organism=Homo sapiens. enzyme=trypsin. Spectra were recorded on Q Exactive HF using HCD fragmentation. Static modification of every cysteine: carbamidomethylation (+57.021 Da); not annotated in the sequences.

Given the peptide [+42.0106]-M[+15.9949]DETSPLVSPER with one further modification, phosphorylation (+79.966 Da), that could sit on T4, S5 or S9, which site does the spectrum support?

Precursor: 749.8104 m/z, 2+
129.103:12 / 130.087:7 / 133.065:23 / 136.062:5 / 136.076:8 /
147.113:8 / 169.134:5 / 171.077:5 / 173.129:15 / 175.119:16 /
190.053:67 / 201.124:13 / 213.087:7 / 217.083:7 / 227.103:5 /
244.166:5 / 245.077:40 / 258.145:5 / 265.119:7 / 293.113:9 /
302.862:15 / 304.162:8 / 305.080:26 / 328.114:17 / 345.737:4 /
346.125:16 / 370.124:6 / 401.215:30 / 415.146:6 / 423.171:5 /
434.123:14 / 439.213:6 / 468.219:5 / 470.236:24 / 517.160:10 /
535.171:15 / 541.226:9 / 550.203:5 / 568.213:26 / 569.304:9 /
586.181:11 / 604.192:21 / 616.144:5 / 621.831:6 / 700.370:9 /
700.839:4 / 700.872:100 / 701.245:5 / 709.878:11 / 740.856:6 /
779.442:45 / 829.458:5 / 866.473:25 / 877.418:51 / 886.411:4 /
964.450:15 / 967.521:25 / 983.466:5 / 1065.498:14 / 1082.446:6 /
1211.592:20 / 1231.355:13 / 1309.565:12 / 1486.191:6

Assigned site S9: [+42.0106]-M[+15.9949]DETSPLVS[+79.9663]PER. Judged by y7²⁺ at 439.213, y4 at 568.213 and y7 at 877.418, the fit is to S9 and not to S5. The fragment evidence, y4 at 568.213, y7 at 877.418 and y8 at 964.450, agrees with S9 but not with T4.

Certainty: 0.99
Fragment matches:
- 175.12: y1
- 190.05: b1
- 217.08: internal DE-CO
- 227.10: internal PE
- 245.08: internal DE
- 304.16: y2
- 305.08: b2
- 328.11: internal DET-H2O
- 346.13: internal DET
- 370.12: b3-CH4SO
- 401.22: y3
- 434.12: b3
- 439.21: y7²⁺
- 470.24: y4-H3PO4
- 517.16: b4-H2O
- 535.17: b4
- 550.20: y4-H2O
- 568.21: y4
- 569.30: y5-H3PO4
- 604.19: b5-H2O
- 701.25: b6-H2O
- 779.44: y7-H3PO4
- 866.47: y8-H3PO4
- 877.42: y7
- 964.45: y8
- 967.52: y9-H3PO4
- 1065.50: y9
- 1211.59: y11-H3PO4
- 1309.57: y11